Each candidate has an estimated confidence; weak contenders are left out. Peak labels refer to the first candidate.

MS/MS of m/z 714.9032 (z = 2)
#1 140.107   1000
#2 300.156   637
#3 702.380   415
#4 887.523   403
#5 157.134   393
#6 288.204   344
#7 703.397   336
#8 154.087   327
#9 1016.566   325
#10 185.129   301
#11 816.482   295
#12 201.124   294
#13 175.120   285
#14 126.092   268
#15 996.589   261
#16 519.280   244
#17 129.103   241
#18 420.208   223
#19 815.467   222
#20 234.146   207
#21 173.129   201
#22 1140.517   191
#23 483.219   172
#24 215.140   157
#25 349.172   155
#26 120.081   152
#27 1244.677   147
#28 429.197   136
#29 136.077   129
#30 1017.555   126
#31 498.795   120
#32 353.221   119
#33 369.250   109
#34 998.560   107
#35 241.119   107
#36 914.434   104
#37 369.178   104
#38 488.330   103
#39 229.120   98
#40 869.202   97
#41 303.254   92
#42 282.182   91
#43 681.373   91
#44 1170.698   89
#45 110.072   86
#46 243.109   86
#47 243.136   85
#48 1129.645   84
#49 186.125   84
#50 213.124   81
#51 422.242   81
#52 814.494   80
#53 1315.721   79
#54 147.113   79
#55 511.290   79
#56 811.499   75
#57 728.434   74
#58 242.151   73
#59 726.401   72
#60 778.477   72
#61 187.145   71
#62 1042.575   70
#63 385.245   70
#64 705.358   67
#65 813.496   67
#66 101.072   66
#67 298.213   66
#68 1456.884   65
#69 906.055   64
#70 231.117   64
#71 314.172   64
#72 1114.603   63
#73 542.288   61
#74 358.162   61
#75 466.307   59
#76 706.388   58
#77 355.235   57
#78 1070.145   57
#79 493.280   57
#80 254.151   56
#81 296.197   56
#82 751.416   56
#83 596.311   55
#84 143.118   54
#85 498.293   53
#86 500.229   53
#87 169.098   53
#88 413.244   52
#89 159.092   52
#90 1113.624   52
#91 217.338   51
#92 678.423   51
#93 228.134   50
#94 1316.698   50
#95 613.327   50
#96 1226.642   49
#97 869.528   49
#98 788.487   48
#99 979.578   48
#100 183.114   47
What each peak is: 300.16 (b3) | 887.52 (y8) | 157.13 (a2) | 703.40 (y6) | 1016.57 (y9) | 185.13 (b2) | 816.48 (y7) | 519.28 (y5) | 129.10 (y1-H2O) | 420.21 (y4) | 234.15 (y2) | 349.17 (y3) | 1244.68 (y11) | 429.20 (internal-ADLE) | 369.25 (internal-ALK(prop)) | 998.56 (y9-H2O) | 1129.65 (y10) | 1315.72 (y12) | 147.11 (y1) | 726.40 (b7) | 385.25 (a4) | 314.17 (internal-LEA) | 542.29 (b5) | 358.16 (internal-DLE) | 706.39 (precursor-NH3 2+) | 355.24 (internal-K(prop)VA) | 498.29 (internal-EALK(prop)) | 413.24 (b4) | 613.33 (b6) | 1226.64 (y11-H2O)
Leading candidate: LADLEALK(prop)VADSK (90%)
Chemical formula: C63H109N15O22 | Calculated mass: 1427.7872 Da | Precursor error: +3.3 ppm | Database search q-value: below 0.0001 | From protein: Ribonuclease H2 subunit A (RNASEH2A, O75792) | Protein positions: 57-69 | Taxon: Homo sapiens | Order not fixed by the main ion series: none

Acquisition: The sample comes from Homo sapiens. The proteins had been digested by trypsin. MS/MS on Q Exactive HF, fragmentation by HCD.